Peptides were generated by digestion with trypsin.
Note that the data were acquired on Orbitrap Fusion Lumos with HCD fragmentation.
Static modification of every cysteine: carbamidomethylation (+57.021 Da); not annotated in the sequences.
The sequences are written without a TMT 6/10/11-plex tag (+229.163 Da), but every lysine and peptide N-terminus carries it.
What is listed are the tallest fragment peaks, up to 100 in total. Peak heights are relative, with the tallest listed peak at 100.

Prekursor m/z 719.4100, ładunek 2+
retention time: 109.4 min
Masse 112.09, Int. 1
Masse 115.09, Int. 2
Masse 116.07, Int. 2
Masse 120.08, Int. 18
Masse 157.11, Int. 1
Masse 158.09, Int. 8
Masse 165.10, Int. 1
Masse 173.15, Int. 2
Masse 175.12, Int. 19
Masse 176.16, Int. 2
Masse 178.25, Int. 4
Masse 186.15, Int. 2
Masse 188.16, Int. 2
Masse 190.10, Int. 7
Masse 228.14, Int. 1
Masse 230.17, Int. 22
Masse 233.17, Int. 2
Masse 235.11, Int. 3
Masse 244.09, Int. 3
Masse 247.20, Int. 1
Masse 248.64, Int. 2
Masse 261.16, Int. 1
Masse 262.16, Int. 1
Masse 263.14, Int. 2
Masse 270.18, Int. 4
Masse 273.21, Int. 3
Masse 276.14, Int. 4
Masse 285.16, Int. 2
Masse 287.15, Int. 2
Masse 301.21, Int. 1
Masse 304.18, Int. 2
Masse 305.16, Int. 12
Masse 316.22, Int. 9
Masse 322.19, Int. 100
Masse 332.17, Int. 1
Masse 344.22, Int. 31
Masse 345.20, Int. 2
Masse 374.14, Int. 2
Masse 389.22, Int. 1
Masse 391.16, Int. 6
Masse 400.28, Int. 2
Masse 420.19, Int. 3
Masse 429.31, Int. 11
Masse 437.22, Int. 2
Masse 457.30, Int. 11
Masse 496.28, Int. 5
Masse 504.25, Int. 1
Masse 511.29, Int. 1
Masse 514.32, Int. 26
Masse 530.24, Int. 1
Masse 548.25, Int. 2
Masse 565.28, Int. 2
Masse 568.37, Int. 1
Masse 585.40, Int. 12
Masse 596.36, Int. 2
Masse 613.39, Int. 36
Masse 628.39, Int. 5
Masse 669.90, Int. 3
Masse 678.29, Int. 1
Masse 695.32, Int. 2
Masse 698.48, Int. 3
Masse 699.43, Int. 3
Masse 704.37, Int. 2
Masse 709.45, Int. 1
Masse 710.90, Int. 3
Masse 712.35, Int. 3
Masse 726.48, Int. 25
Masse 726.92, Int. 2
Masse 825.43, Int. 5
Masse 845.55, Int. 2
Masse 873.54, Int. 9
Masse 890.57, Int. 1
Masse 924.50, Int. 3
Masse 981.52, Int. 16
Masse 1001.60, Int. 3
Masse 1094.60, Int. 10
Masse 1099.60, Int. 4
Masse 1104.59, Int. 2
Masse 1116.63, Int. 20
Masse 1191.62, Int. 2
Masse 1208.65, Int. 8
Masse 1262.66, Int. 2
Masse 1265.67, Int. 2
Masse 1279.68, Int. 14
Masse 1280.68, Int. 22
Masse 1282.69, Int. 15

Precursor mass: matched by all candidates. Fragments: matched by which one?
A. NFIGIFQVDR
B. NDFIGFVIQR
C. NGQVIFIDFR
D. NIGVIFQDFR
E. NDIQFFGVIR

Selected: D, NIGVIFQDFR.

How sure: 99%
Fragment assignments: 112.09: imm(R-NH3); 120.08: imm(F); 157.11: y1-H2O; 158.09: y1-NH3; 175.12: y1; 230.17: cleaved tag; 233.17: int. IF-CO; 244.09: int. QD; 261.16: int. IF; 270.18: int. IGV; 276.14: int. FQ; 304.18: y2-H2O; 305.16: y2-NH3; 316.22: a1; 322.19: y2; 344.22: b1; 389.22: int. IFQ; 391.16: int. FQD; 420.19: y3-NH3; 429.31: a2; 437.22: y3; 457.30: b2; 504.25: int. IFQD; 514.32: b3; 548.25: y4-NH3; 565.28: y4; 585.40: a4; 596.36: b4-NH3; 613.39: b4; 695.32: y5-NH3; 698.48: a5; 709.45: b5-NH3; 710.90: precursor-NH3²⁺; 712.35: y5; 726.48: b5; 825.43: y6; 845.55: a6; 873.54: b6; 924.50: y7; 981.52: y8; 1001.60: b7; 1094.60: y9; 1099.60: b8-NH3; 1116.63: b8